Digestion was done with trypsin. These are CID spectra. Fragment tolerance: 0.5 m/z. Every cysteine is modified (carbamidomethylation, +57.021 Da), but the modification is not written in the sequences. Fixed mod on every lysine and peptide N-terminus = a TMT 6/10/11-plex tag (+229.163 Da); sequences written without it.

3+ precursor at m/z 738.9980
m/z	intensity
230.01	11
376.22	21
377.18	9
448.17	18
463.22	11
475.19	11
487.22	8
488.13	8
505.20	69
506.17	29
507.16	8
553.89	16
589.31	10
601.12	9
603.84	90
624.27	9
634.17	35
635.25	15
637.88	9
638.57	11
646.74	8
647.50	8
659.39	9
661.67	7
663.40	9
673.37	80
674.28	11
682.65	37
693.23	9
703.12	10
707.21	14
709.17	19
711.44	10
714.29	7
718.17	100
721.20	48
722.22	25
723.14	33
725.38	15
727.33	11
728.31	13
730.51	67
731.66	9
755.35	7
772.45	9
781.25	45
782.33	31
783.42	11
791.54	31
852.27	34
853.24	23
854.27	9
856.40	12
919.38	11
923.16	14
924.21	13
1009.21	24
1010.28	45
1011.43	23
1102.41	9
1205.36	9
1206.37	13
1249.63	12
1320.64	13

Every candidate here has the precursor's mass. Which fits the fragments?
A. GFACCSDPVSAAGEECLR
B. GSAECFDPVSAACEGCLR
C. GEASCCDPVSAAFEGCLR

It is C, GEASCCDPVSAAFEGCLR. Matched b and y ions by option: 2 for A, 3 for B and 13 for C.

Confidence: 0.99
Marked peaks: y3 at 448.17, y4 at 505.20, y5 at 634.17, y6 at 781.25, y7 at 852.27, y8 at 923.16, y9 at 1010.28, y11 at 1206.37, y11++ at 603.84, y12++ at 661.67, b3 at 487.22, b7 at 1009.21, b9 at 1205.36, b10++ at 646.74, b11++ at 682.65, b12++ at 718.17, b13++ at 791.54, b10-H2O++ at 637.88, b11-H2O++ at 673.37, y4 isotope at 506.17, y5 isotope at 635.25, y7 isotope at 853.24, y9 isotope at 1011.43